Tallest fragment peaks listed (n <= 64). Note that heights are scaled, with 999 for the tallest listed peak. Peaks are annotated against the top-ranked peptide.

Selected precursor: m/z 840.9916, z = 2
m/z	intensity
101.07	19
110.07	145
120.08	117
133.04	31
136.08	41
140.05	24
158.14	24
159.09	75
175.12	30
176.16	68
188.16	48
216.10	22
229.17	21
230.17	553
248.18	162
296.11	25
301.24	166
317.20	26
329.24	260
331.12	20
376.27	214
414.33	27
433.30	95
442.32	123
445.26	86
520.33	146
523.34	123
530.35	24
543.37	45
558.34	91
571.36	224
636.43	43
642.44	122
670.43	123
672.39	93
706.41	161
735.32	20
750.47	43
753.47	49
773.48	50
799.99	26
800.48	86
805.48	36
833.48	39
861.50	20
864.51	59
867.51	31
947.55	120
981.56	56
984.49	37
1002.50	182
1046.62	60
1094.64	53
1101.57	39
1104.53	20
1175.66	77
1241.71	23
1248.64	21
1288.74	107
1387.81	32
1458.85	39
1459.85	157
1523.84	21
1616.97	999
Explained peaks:
y(1) +K[TMT6plex]: 376.27
y(2) +F: 523.34
y(3) +L: 636.43
y(4) +N: 750.47
y(5) +N: 864.51
b(1) +[TMT6plex]-V: 329.24
b(2) +I: 442.32
b(3) +E: 571.36
b(4) +V: 670.43
y(6)-CH4SO: 947.55
y(7)-CH4SO: 1046.62
y(8)-CH4SO: 1175.66
y(9)-CH4SO: 1288.74
b(5)-CH4SO: 753.47
b(6)-CH4SO: 867.51
b(7)-CH4SO: 981.56
b(8)-CH4SO: 1094.64
b(9)-CH4SO: 1241.71
a(1): 301.24
a(2): 414.33
a(3): 543.37
a(4): 642.44
imm F: 120.08
tag ion: 230.17
Possible peptides:
#1 [TMT6plex]-VIEVM[Oxidation]NNLFK[TMT6plex] (99%)
Elemental formula: C71[13C]8H131N15[15N]2O20S | Calculated mass: 1679.9686 Da | Explained intensity: 46% | Cleavages seen: 9 of 9 | Protein match: Programmed cell death protein 4 (NEMVEDRAFT_v1g233387, A7SMV1) | Taxon: Nematostella vectensis | Measured neutral mass: 1679.969 Da | Order not shown by the fragments: none

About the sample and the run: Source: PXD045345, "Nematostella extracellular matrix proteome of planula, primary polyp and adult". The material is from Nematostella vectensis. Digestion protease: trypsin. Instrument used: Q Exactive.